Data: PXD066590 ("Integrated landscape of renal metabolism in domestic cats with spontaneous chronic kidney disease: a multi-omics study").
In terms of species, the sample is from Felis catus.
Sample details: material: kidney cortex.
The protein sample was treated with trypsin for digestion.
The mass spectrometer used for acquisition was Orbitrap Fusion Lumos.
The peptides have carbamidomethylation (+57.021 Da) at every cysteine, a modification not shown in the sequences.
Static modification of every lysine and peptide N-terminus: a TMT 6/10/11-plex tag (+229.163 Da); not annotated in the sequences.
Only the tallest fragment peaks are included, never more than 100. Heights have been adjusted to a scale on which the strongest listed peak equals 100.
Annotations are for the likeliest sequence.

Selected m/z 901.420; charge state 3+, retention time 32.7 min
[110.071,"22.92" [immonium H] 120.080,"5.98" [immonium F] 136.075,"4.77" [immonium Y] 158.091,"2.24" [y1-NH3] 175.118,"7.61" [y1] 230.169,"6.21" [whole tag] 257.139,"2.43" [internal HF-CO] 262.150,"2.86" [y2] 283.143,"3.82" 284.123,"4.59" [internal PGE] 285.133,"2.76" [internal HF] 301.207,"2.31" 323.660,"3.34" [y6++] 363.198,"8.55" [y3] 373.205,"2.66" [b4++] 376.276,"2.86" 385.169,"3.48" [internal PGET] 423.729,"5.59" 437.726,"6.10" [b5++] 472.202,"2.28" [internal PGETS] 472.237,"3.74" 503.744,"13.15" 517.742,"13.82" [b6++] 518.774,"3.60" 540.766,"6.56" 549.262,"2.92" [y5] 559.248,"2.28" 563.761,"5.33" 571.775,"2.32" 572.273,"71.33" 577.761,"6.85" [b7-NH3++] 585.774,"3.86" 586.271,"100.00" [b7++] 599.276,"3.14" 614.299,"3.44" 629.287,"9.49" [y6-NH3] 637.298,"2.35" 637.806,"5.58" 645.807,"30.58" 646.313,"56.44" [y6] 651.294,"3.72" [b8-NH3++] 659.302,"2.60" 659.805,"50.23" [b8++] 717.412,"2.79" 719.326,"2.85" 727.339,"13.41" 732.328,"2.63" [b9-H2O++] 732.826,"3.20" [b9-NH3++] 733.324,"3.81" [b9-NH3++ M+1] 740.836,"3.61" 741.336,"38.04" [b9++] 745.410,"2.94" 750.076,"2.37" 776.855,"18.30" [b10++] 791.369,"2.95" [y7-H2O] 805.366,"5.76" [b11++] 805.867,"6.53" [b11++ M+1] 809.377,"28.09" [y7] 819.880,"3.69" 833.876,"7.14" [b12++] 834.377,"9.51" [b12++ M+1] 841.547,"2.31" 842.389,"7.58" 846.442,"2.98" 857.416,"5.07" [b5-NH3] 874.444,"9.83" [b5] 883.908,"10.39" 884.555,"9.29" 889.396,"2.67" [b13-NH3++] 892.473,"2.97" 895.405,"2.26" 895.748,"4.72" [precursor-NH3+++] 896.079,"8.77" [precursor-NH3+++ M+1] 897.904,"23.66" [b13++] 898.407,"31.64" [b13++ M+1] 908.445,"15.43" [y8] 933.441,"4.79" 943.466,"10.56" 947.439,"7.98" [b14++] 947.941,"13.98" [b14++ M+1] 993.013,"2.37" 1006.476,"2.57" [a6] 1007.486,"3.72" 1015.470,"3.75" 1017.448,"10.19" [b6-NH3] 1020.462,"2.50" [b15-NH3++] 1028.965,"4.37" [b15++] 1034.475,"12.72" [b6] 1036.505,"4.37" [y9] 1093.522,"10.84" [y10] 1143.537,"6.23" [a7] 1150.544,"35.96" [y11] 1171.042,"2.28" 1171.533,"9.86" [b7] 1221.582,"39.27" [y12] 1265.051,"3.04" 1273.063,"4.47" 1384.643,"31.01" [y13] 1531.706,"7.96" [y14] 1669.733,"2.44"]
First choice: TREEECHFYAGGQVYPGETSR [99%]
Molecular formula: C113[13C]4H173N32[15N]O39S
Calculated monoisotopic mass: 2701.2394 Da
Matched intensity: 73%
Bond coverage: 16 of 20
From protein: thioredoxin-dependent peroxiredoxin (PRDX4, A0ABI7W0Z5)
Position in protein: 81-101
Taxon: Felis catus
Order not shown by the fragments: T1-E4, G17-E18